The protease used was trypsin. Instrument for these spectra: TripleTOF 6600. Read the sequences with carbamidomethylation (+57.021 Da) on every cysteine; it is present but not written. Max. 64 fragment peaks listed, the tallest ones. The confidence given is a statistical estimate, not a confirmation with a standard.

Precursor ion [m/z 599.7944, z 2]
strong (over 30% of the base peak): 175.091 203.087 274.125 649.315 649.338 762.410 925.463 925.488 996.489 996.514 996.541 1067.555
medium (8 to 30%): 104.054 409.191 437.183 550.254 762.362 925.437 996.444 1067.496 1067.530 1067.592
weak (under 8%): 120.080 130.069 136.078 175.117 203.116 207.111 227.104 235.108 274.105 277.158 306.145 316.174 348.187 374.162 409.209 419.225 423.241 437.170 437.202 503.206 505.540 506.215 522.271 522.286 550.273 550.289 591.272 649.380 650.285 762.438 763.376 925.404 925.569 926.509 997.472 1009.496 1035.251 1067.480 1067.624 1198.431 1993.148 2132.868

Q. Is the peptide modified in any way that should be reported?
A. Nope.

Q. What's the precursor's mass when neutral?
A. (m/z − 1.00728) × 2 = 1197.574 Da.

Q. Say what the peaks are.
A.
- 649.315: y5
- 762.410: y6 +L
- 925.463: y7 +Y
- 996.514: y8 +A
- 1067.530: y9 +A
- 203.087: b2 +MA
- 274.125: b3 +A
- 437.183: b4 +Y
- 550.273: b5 +L
- 175.091: a2
- 409.191: a4
- 591.272: precursor-NH3++
- 227.104: internal PE
- 235.108: internal AY
- 277.158: internal YL
- 306.145: internal AAY
- 104.054: Imm-M
- 120.080: Imm-F
- 136.078: Imm-Y

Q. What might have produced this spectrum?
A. MAAYLPEFEK
Reliability: almost certain